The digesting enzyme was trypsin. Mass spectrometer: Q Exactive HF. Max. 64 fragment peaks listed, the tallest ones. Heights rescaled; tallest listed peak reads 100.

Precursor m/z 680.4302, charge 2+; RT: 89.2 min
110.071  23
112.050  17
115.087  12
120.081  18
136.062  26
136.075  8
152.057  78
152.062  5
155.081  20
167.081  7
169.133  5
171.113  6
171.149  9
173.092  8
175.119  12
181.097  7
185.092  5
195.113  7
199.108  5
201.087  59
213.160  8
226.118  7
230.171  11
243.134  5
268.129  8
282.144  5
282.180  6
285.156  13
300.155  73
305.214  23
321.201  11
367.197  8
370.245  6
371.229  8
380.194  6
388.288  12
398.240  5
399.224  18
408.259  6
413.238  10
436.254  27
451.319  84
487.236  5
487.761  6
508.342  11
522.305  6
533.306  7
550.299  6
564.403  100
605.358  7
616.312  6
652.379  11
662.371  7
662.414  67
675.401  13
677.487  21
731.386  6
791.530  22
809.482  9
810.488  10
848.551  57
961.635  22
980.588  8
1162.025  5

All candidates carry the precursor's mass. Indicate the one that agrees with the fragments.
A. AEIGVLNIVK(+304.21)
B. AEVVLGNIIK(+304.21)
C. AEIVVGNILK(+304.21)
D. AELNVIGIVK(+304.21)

Option B. Matched b and y ions: 3 for A, 9 for B, 7 for C and 3 for D.

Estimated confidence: 99%
Fragment assignments: internal LG 171.113 | a2 173.092 | b2 201.087 | internal VL 213.160 | b3-18 282.144 | internal LGN 285.156 | b3 300.155 | tag ion 305.214 | a4 371.229 | internal LGNI 398.240 | b4 399.224 | y1 451.319 | y2 564.403 | y3 677.487 | y4 791.530 | y5 848.551 | y6 961.635